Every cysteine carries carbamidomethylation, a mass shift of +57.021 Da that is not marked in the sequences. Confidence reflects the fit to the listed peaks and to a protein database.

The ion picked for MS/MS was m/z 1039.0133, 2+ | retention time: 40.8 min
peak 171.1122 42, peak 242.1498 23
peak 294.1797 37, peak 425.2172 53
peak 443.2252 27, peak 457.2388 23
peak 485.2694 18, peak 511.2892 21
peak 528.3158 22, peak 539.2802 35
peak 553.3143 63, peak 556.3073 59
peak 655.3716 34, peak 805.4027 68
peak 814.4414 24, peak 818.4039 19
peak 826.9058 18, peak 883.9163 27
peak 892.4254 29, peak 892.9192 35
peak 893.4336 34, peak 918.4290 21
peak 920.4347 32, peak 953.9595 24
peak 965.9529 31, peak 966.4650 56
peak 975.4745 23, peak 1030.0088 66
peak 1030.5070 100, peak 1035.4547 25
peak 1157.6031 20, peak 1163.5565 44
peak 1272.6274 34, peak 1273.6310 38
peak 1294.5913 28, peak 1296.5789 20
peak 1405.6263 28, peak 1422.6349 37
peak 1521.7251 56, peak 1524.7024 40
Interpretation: VAASNIVQMKDDHDKMFK
Probability correct: 99%
PTMs: none
Chemical formula: C89H145N25O28S2
Explained intensity: 85%
Cleavages seen: 14 of 17
Organism: Homo sapiens
Matched peaks: 1030.5070 parent-NH3^2, 805.4027 y6, 1030.0088 parent-H2O^2, 553.3143 y4, 556.3073 b6, 1521.7251 y12, 425.2172 y3, 1163.5565 y9, 171.1122 b2, 1524.7024 b14, 1273.6310 b12 iso1, 294.1797 y2, 1422.6349 y11, 539.2802 b6-NH3, 892.9192 b16^2 iso1, 1272.6274 b12, 655.3716 b7, 920.4347 y7, 965.9529 b17^2, 892.4254 b16^2, 1405.6263 y11-NH3, 1294.5913 y10, 883.9163 b16-NH3^2, 443.2252 b5, 1035.4547 y8, 953.9595 y16^2, 242.1498 b3, 528.3158 a6, 918.4290 y15^2, 1157.6031 b11, 818.4039 b15-NH3^2, 826.9058 b15^2

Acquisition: The sample was sourced from Homo sapiens. Experimental condition: extract: whole proteome; method: triplex SILAC (light/medium/heavy), basic reversed-phase fractionation, Q Exactive; silac mix: light lenalidomide 1 uM, medium lenalidomide 10 uM, heavy DMSO; fraction: 07. The proteins underwent trypsin digestion. Fragmentation by HCD.